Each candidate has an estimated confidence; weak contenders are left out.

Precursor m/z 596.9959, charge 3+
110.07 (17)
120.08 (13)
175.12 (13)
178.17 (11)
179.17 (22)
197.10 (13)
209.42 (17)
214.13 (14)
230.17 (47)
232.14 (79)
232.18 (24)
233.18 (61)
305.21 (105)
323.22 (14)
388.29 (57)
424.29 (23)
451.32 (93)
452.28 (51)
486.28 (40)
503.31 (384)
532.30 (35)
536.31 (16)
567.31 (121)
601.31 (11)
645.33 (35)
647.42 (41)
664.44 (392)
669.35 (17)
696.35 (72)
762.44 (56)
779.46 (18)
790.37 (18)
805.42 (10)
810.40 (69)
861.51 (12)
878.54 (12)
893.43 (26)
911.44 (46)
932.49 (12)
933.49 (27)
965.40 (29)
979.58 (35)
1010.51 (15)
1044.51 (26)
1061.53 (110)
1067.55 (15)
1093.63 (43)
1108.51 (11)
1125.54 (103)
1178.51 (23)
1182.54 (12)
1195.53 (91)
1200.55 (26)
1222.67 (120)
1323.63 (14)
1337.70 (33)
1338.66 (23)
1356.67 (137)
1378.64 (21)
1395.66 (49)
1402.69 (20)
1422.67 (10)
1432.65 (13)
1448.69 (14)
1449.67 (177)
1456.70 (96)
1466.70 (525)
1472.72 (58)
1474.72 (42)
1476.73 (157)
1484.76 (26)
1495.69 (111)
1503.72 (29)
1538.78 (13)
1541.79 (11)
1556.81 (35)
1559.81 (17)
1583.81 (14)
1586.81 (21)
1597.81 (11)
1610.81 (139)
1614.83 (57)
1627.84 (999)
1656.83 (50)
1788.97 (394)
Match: (tmtpro)-FDENTVDGRK(tmtpro)
P(correct): 99%
Chemical formula: C65[13C]14H127N17[15N]4O25
Explained intensity: 32%
Backbone bonds with an ion: 8 of 9
Organism: Python bivittatus
Neutral mass: 1787.966 Da
Order taken from the database: G8-R9
Fragment assignments:
451.32	y(1)
664.44	y(3)
779.46	y(4)
878.54	y(5)
979.58	y(6)
1093.63	y(7)
1222.67	y(8)
1337.70	y(9)
669.35	y(9)^2
452.28	b(1)
567.31	b(2)
696.35	b(3)
810.40	b(4)
911.44	b(5)
1010.51	b(6)
1125.54	b(7)
1338.66	b(9)
647.42	y(3)-17
762.44	y(4)-17
861.51	y(5)-17
893.43	b(5)-18
1108.51	b(7)-17
424.29	a(1)
1788.97	prec
120.08	imm(F)
305.21	cleaved tag

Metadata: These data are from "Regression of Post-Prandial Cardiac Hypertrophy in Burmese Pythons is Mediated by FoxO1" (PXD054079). The biological source of the sample is Python bivittatus. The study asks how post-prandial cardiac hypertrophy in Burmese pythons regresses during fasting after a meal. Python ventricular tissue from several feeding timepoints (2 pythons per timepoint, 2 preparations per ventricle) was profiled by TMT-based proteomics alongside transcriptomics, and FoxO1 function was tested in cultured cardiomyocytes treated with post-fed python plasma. Recorded for this sample: material: heart ventricle tissue; mixed: pooled feeding timepoints (TMT multiplex). The enzyme used for digestion was trypsin. Tandem mass spectra were obtained on Q Exactive HF-X. Fragment m/z values are singly charged equivalents where a charge could be assigned, and as recorded otherwise.